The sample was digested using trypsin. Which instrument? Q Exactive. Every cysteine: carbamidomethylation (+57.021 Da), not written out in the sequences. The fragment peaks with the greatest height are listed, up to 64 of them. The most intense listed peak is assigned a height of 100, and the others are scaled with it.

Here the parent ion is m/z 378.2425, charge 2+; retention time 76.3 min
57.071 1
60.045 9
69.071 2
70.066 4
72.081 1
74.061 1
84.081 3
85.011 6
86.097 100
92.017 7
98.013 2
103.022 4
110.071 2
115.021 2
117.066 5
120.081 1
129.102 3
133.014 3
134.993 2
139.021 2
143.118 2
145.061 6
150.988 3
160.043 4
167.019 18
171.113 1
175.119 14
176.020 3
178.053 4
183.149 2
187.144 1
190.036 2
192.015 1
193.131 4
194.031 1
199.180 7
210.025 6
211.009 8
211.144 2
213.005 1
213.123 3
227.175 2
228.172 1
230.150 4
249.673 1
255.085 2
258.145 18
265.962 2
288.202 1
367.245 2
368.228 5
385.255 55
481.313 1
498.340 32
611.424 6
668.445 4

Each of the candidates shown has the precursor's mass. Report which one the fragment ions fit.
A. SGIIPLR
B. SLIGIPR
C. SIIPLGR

A

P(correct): 0.99
Labelled peaks:
60.05 → a(1)
70.07 → imm. P
86.10 → imm. L/I
117.07 → a(2)
143.12 → internal-GI-CO
145.06 → b(2)
171.11 → internal-GI
175.12 → y(1)
183.15 → internal-IP-CO
199.18 → internal-II-CO
211.14 → internal-IP
227.18 → internal-II
230.15 → a(3)
249.67 → y(4)^2
258.15 → b(3)
288.20 → y(2)
367.25 → y(3)-H2O
368.23 → y(3)-NH3
385.26 → y(3)
481.31 → y(4)-NH3
498.34 → y(4)
611.42 → y(5)
668.45 → y(6)